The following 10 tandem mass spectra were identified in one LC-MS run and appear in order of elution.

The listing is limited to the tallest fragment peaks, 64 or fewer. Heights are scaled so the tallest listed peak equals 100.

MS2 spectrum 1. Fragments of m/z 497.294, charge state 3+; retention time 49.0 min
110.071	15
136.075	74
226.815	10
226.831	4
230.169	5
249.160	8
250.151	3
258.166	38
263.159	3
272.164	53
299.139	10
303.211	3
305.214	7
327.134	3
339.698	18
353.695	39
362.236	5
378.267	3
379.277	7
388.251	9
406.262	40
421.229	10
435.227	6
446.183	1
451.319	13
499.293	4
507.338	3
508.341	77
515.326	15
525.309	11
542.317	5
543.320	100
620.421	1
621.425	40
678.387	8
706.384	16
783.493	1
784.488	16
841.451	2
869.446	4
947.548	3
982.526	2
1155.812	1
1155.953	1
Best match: [+304.2071]-THYYIGK[+304.2071]
ID confidence: 99%
Other candidates: n/a
Calculated monoisotopic mass: 1488.8586 Da
Intensity explained: 80%
Protein: Uncharacterized protein (Bd0075, Q6MRK3)
Measured neutral mass: 1488.860 Da
Annotated peaks:
110.071  immonium H
136.075  immonium Y
263.159  b2-H2O^2
272.164  b2^2
299.139  internal YY-CO
305.214  whole tag
327.134  internal YY
353.695  b3^2
378.267  a1
406.262  b1
435.227  b4^2
451.319  y1
508.341  y2
515.326  a2
525.309  b2-H2O
543.320  b2
621.425  y3
678.387  a3
706.384  b3
784.488  y4
841.451  a4
869.446  b4
947.548  y5
982.526  b5

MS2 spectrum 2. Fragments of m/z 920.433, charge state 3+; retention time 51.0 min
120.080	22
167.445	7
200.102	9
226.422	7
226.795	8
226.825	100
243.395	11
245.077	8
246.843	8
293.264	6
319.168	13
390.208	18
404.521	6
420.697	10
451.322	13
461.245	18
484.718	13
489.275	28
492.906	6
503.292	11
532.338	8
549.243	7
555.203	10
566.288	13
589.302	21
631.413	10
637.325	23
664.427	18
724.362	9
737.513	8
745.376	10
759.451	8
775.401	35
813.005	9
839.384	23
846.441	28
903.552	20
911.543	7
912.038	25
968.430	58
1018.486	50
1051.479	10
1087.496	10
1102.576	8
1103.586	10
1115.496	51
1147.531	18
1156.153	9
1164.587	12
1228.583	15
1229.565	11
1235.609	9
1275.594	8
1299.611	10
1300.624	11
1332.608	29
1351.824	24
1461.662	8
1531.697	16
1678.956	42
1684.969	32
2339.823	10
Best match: [+304.2071]-GM[+15.9949]GASDEFIAQGQEGDASVQAGGTR
ID confidence: 99%
Other candidates: n/a
Calculated monoisotopic mass: 2758.2789 Da
Intensity explained: 49%
Protein: Uncharacterized protein (Bd3304, Q6MI66)
Measured neutral mass: 2758.277 Da
Annotated peaks:
120.080  immonium F
200.102  internal AQ
245.077  internal DE
390.208  y4
461.245  y5
566.288  b3
589.302  y6
637.325  b4
724.362  b5
775.401  y8
839.384  b6
846.441  y9
968.430  b7
1018.486  y11
1087.496  a8
1115.496  b8
1147.531  y12
1164.587  b9-CH4SO
1228.583  b9
1235.609  b10-CH4SO
1275.594  y13
1299.611  b10
1300.624  b10 M+1
1332.608  y14
1531.697  y16

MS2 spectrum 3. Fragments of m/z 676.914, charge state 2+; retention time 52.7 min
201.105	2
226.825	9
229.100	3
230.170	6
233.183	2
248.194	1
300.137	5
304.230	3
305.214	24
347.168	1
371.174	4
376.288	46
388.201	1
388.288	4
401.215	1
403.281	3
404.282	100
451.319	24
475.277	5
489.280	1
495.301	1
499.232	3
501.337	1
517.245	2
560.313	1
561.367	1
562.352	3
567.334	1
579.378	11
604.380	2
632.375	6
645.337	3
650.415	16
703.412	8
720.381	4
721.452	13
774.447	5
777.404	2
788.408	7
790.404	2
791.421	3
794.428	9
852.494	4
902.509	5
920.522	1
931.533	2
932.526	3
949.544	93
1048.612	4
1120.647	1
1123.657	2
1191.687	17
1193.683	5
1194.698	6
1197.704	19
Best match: [+304.2071]-VPMAAQK[+304.2071]
ID confidence: 99%
Other candidates: n/a
Calculated monoisotopic mass: 1351.8143 Da
Intensity explained: 76%
Protein: ATP-dependent RNA helicase (rhlB, Q6MHS8)
Measured neutral mass: 1351.813 Da
Annotated peaks:
201.105  internal PM-CO
229.100  internal PM
300.137  internal PMA
305.214  whole tag
371.174  internal PMAA
376.288  a1
404.282  b1
451.319  y1
475.277  y6^2
499.232  internal PMAAQ
501.337  b2
561.367  y2-H2O
562.352  y2-NH3
579.378  y2
604.380  a3
632.375  b3
650.415  y3
703.412  b4
721.452  y4
774.447  b5
852.494  y5
902.509  b6
932.526  y6-NH3
949.544  y6

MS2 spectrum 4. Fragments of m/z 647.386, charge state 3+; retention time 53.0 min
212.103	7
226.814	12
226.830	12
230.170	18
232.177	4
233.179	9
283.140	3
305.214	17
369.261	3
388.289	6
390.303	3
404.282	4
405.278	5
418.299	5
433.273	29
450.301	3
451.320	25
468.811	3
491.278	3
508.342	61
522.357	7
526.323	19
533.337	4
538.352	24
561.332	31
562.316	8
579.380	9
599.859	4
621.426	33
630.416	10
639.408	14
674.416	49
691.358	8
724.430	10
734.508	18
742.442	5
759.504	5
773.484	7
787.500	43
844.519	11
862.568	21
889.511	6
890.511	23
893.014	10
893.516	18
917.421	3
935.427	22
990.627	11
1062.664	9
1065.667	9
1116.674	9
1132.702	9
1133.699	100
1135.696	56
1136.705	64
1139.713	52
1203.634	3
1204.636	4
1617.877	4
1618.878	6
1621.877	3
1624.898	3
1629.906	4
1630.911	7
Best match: [+304.2071]-K[+304.2071]AQDFYAGK[+304.2071]
ID confidence: 90%
Other candidates: n/a
Calculated monoisotopic mass: 1939.1349 Da
Intensity explained: 16%
Protein: ABC-type dipeptide/oligopeptide/nickel transport systems (oppA, Q6MLN5)
Measured neutral mass: 1939.136 Da
Annotated peaks:
305.214  whole tag
369.261  b1^2
451.320  y1
468.811  b3^2
508.342  y2
526.323  b4^2
579.380  y3
599.859  b5^2
742.442  y4
889.511  y5
1203.634  y8
1204.636  y8 M+1
Probably co-isolated: [+304.2071]-GEAEEDPNAWSK[+304.2071], 3+, precursor 647.67. Ions: b2 491.278, y2 538.352, b3 562.316, b4 691.358, y3 724.430, b6 935.427

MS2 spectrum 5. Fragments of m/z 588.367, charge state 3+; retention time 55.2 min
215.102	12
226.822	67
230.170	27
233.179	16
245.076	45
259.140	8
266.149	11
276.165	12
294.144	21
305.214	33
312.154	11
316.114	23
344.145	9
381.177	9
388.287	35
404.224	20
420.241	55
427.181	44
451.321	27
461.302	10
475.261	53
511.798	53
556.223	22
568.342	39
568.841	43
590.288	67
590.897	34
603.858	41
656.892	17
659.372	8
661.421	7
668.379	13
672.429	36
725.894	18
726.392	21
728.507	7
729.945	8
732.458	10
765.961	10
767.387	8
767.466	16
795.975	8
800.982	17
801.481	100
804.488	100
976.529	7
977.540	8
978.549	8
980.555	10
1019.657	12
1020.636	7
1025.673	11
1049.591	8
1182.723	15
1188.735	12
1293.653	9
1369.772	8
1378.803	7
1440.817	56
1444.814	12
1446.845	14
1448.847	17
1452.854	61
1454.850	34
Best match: [+304.2071]-DYPSLK[+304.2071]K[+304.2071]
ID confidence: 90%
Other candidates: n/a
Calculated monoisotopic mass: 1762.0811 Da
Intensity explained: 13%
Protein: Pyruvate dehydrogenase E1 component (ace, Q6MQR6)
Measured neutral mass: 1762.079 Da
Annotated peaks:
305.214  whole tag
420.241  b1
451.321  y1
590.897  y5^2
656.892  b6^2
672.429  y6^2
767.387  b4

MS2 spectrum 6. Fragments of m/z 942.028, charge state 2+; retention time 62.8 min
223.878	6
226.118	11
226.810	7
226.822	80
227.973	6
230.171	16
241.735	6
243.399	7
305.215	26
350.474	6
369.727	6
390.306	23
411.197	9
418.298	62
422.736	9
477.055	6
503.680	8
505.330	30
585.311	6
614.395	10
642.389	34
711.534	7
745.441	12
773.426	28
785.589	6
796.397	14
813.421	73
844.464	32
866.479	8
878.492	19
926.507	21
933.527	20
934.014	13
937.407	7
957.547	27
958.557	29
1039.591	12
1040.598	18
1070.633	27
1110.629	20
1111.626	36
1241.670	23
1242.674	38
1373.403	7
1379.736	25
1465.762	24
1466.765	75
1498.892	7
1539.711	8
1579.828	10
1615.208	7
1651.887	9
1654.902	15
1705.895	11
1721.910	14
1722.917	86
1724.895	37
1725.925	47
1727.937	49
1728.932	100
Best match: [+304.2071]-ISHMALLPQGQVER
ID confidence: 99%
Other candidates: n/a
Calculated monoisotopic mass: 1882.0419 Da
Intensity explained: 39%
Protein: Succinate dehydrogenase subunit B (sdhB, Q6MRP9)
Measured neutral mass: 1882.041 Da
Annotated peaks:
305.215  whole tag
390.306  a1
411.197  internal PQGQ
418.298  b1
505.330  b2
614.395  a3
642.389  b3
773.426  b4
796.397  y7-NH3
813.421  y7
844.464  b5
926.507  y8
933.527  precursor-NH3^2
957.547  b6
958.557  b6 M+1
1039.591  y9
1070.633  b7
1110.629  y10
1241.670  y11
1465.762  y13

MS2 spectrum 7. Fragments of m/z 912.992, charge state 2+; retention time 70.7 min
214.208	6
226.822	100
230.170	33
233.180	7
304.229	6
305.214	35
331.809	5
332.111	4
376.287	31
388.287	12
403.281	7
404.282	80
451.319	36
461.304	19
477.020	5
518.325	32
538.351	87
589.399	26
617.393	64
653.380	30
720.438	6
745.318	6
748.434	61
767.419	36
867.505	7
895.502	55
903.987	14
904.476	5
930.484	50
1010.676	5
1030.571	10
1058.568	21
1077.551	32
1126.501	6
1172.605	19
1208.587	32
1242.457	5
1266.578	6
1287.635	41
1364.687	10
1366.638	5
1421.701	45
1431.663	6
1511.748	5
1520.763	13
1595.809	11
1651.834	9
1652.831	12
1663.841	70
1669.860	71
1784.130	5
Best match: [+304.2071]-VGGVMFYNDSK[+304.2071]
ID confidence: 99%
Other candidates: n/a
Calculated monoisotopic mass: 1823.9737 Da
Intensity explained: 68%
Protein: UDP-N-acetylmuramoylalanine--D-glutamate ligase (murD, Q6MIF8)
Measured neutral mass: 1823.969 Da
Annotated peaks:
305.214  whole tag
376.287  a1
404.282  b1
451.319  y1
461.304  b2
518.325  b3
538.351  y2
589.399  a4
617.393  b4
653.380  y3
720.438  a5
748.434  b5
767.419  y4
867.505  a6
895.502  b6
903.987  precursor-H2O^2
904.476  precursor-NH3^2
930.484  y5
1030.571  a7
1058.568  b7
1077.551  y6
1172.605  b8
1208.587  y7
1287.635  b9
1364.687  y9
1421.701  y10

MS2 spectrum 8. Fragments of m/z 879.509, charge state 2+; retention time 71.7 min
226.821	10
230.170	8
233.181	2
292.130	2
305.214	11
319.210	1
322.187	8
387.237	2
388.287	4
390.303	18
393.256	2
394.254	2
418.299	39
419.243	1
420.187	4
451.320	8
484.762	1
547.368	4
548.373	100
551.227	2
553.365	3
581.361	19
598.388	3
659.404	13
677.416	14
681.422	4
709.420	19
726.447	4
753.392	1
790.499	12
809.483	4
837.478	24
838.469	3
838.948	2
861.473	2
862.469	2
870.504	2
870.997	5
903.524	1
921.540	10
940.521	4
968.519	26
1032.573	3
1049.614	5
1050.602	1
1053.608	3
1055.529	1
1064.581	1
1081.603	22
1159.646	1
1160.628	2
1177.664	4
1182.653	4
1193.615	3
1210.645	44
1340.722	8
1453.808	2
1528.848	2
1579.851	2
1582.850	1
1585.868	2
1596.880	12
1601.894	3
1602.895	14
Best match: [+304.2071]-IYQQMLEPK[+304.2071]
ID confidence: 99%
Other candidates: n/a
Calculated monoisotopic mass: 1757.0043 Da
Intensity explained: 81%
Protein: NADH-quinone oxidoreductase subunit B (nuoB, Q6MIR4)
Measured neutral mass: 1757.003 Da
Annotated peaks:
292.130  internal YQ
305.214  whole tag
387.237  y4-NH3^2
390.303  a1
418.299  b1
420.187  internal YQQ
451.320  y1
548.373  y2
551.227  internal YQQM
553.365  a2
581.361  b2
659.404  y3-H2O
677.416  y3
681.422  a3
709.420  b3
790.499  y4
809.483  a4
837.478  b4
870.504  precursor-H2O^2
870.997  precursor-NH3^2
903.524  y5-H2O
921.540  y5
940.521  a5
968.519  b5
1032.573  y6-NH3
1053.608  a6
1064.581  b6-NH3
1081.603  b6
1159.646  y7-H2O
1160.628  y7-NH3
1177.664  y7
1182.653  a7
1193.615  b7-NH3
1210.645  b7
1340.722  y8

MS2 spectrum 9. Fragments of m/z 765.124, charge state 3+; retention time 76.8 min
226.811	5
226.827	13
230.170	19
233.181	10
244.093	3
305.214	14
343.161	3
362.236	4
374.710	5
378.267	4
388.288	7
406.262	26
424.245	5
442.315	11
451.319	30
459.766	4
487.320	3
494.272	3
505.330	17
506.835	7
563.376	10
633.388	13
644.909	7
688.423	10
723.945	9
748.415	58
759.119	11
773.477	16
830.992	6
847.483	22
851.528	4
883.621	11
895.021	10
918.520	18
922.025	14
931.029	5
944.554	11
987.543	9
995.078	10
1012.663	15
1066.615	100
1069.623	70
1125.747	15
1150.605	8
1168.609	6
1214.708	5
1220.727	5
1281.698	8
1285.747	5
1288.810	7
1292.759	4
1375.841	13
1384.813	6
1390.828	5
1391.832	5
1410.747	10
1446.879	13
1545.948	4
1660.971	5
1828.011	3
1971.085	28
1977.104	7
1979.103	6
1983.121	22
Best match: [+304.2071]-TVQDVASYLEK[+304.2071]K[+304.2071]
ID confidence: 99%
Other candidates: n/a
Calculated monoisotopic mass: 2292.3511 Da
Intensity explained: 56%
Protein: Acyl carrier protein (acpP, Q6MLJ8)
Measured neutral mass: 2292.350 Da
Annotated peaks:
244.093  internal QD
305.214  whole tag
343.161  internal VQD
378.267  a1
406.262  b1
442.315  y2^2
451.319  y1
487.320  b2-H2O
505.330  b2
506.835  y3^2
563.376  y4^2
633.388  b3
644.909  y5^2
688.423  y6^2
723.945  y7^2
748.415  b4
759.119  precursor-H2O^3
773.477  y8^2
830.992  y9^2
847.483  b5
883.621  y2
895.021  y10^2
918.520  b6
922.025  b11^2
944.554  y11^2
987.543  b7-H2O
1012.663  y3
1125.747  y4
1150.605  b8-H2O
1168.609  b8
1281.698  b9
1288.810  y5
1375.841  y6
1410.747  b10
1446.879  y7
1545.948  y8
1660.971  y9

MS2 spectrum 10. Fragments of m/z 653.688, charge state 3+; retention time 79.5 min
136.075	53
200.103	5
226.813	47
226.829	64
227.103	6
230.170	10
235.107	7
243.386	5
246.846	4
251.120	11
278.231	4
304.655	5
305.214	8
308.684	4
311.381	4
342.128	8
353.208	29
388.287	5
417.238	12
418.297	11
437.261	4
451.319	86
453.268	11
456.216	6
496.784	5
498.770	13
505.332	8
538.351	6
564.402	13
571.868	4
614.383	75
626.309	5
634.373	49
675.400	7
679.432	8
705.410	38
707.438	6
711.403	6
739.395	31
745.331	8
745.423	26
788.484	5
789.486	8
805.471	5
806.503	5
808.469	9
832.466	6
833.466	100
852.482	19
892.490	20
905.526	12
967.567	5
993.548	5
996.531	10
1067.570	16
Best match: [+304.2071]-LSEAQYAFMYK[+304.2071]
ID confidence: 99%
Other candidates: n/a
Calculated monoisotopic mass: 1958.0469 Da
Intensity explained: 55%
Protein: Porin (Bd2381, Q6MKK7)
Measured neutral mass: 1958.042 Da
Annotated peaks:
136.075  immonium Y
200.103  internal AQ
235.107  internal YA
305.214  whole tag
418.297  b1
451.319  y1
505.332  b2
614.383  y2
634.373  b3
705.410  b4
745.423  y3
805.471  a5
833.466  b5
892.490  y4
996.531  b6
1067.570  b7
Probably co-isolated: [+304.2071]-M[+15.9949]SSLLISPEDLK[+304.2071], 3+, precursor 653.04. Ions: y2 564.402, b3 626.309, y3 679.432, b4 739.395, y4 808.469, b5 852.482, y5 905.526

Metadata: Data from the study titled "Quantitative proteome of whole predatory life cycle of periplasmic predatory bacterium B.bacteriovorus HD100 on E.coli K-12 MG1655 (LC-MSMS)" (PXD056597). Origin (species): Bdellovibrio bacteriovorus HD100. Recorded for this sample: strain: HD100 and K-12 MG1655; material: cell pellet; genotype: wild type; medium: Ca/HEPES buffer. Digestion of the proteins employed trypsin. Instrument | Orbitrap Fusion Lumos.